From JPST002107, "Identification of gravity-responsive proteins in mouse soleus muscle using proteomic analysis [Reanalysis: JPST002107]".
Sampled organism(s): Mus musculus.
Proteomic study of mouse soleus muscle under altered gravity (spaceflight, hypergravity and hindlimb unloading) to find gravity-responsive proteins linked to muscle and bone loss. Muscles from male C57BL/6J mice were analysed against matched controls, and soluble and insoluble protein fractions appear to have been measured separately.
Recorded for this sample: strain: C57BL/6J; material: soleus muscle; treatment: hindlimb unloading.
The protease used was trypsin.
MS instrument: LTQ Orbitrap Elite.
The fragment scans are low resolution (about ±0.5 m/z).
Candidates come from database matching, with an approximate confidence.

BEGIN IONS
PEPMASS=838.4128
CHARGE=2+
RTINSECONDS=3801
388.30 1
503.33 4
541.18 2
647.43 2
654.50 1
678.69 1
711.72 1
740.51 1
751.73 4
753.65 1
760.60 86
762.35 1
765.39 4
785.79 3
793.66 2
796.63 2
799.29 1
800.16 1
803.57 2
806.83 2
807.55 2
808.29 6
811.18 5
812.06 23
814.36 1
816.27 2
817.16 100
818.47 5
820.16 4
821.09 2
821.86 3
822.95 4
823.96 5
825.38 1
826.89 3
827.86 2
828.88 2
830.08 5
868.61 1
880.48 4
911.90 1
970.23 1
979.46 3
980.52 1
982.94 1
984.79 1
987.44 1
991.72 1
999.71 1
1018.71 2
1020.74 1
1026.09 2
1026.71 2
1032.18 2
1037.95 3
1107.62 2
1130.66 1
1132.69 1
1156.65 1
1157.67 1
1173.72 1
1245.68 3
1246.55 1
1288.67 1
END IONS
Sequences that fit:
* (carb)-IPEGEKVDFDDIQK	0.85
Modified residues: carbamylation on the N-terminus; Error: +0.6 ppm; Share of listed intensity explained: 30%; Neutral mass: 1674.811 Da; Residues the ladder does not order: P2-K6, F9-D10, D11-K14
Fragment assignments: {"y4": 503.33, "y13++": 760.60, "y6": 765.39, "y7": 880.48, "y8": 979.46, "y8 13C": 980.52}